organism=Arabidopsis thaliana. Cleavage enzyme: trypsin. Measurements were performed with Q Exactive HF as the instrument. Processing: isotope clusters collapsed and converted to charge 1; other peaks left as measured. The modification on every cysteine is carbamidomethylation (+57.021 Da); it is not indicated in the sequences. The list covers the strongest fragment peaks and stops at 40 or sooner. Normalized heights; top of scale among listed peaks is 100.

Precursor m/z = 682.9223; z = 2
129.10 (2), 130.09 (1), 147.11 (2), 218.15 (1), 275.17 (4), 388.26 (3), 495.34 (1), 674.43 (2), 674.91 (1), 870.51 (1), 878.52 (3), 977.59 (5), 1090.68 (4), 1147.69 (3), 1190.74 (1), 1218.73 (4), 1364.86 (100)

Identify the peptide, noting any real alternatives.
1) RKPLPQSAVLGAK (confidence 99%)

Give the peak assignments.
b9 (977.59), b10 (1090.68), b12 (1218.73), y3 (275.17), b11 (1147.69), y4 (388.26), b8 (878.52), y1-H2O (129.10), y1 (147.11), y2 (218.15), y1-NH3 (130.09), a12 (1190.74), b4 (495.34), y9 (870.51)

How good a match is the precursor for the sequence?
From the calculated m/z, 682.9223, an error of +0.1 ppm follows.

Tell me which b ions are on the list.
b4, b8, b9, b10, b11 and b12.

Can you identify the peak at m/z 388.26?
The ion y4 gives the peak at m/z 388.26; it corresponds to the last 4 residues (LGAK), charge 1+.

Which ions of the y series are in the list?
y1, y2, y3, y4 and y9.